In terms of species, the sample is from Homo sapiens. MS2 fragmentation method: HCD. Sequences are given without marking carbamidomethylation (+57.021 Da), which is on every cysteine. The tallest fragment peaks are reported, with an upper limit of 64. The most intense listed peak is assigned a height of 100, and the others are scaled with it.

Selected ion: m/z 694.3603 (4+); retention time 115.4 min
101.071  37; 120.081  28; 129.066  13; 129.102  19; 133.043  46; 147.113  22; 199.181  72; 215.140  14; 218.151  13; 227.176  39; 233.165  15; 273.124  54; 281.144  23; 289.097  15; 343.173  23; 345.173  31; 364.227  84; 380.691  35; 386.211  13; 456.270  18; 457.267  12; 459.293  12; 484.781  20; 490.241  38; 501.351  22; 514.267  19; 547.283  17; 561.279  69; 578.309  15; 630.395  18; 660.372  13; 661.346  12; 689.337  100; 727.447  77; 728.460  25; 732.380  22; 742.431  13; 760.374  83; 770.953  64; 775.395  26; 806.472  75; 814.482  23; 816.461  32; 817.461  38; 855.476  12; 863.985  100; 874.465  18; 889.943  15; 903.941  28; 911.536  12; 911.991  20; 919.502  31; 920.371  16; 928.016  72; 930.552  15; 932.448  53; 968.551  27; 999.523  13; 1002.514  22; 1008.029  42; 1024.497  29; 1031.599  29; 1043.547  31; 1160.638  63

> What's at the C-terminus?
That is lysine (K).

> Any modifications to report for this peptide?
None.

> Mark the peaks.
147.113: y1 +K, 501.351: y4 +VVR, 630.395: y5 +E, 727.447: y6 +P, 364.227: y6^2+, 814.482: y7 +S, 911.536: y8 +P, 456.270: y8^2+, 968.551: y9 +G, 484.781: y9^2+, 770.953: y14^2+, 806.472: y15^2+ +A, 863.985: y16^2+ +D, 928.016: y17^2+ +Q, 1008.029: y18^2+ +C, 1043.547: y19^2+ +A, 343.173: b3 +RAD, 490.241: b4 +F, 561.279: b5 +A, 281.144: b5^2+, 689.337: b6 +Q, 345.173: b6^2+, 760.374: b7 +A, 380.691: b7^2+, 903.941: b16^2+, 932.448: b17^2+ +G, 1024.497: b19^2+ +PS, 129.102: y1-18, 855.476: y16-17^2+, 919.502: y17-17^2+, 999.523: y18-17^2+, 661.346: a6, 732.380: a7, 129.066: int. AG, 289.097: int. CQ, 101.071: Imm-Q, 120.081: Imm-F, 133.043: Imm-C(cam)

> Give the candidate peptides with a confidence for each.
RADFAQACQDAGVRFIGPSPEVVRK, probability 99%

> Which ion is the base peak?
Peak m/z 863.985 -> y16^2+: the last 16 residues (DAGVRFIGPSPEVVRK), charge 2+.

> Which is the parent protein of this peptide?
Pyruvate carboxylase, mitochondrial (PC, P11498), residues 124 to 148.